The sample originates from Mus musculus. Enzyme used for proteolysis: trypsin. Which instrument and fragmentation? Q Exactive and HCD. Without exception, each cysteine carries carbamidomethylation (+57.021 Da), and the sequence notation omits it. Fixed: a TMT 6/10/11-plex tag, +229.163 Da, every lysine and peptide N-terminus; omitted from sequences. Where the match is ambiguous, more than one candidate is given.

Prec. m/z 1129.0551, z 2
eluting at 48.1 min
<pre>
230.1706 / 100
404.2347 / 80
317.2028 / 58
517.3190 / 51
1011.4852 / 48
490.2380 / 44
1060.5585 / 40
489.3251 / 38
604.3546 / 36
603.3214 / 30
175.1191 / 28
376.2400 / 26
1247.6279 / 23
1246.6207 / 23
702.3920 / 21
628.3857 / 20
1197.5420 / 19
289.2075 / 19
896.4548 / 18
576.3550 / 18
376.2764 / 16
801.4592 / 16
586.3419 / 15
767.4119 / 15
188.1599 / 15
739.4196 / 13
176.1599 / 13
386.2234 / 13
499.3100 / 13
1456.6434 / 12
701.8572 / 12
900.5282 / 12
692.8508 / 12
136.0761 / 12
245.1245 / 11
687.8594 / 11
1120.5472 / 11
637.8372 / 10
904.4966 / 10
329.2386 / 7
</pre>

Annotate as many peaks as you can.
230.1706: whole tag | 404.2347: b2 | 317.2028: b1 | 517.3190: b3 | 1011.4852: b7 | 490.2380: y5 | 1060.5585: y10 | 489.3251: a3 | 604.3546: b4 | 603.3214: y6 | 175.1191: y1 | 376.2400: a2 | 1247.6279: y12 isotope | 1246.6207: y12 | 702.3920: y7 | 1197.5420: b9 | 289.2075: a1 | 896.4548: b6 | 576.3550: a4 | 801.4592: y8 | 586.3419: b4-H2O | 767.4119: b5 | 739.4196: a5 | 386.2234: b2-H2O | 499.3100: b3-H2O | 1456.6434: b11 | 900.5282: y9 | 136.0761: Y immonium | 245.1245: y2-NH3 | 1120.5472: prec-NH3^2+

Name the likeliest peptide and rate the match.
* SSLSYEDADCVVVIGGNSR | very strong, 99%

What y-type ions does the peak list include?
y1, y5, y6, y7, y8, y9, y10 and y12.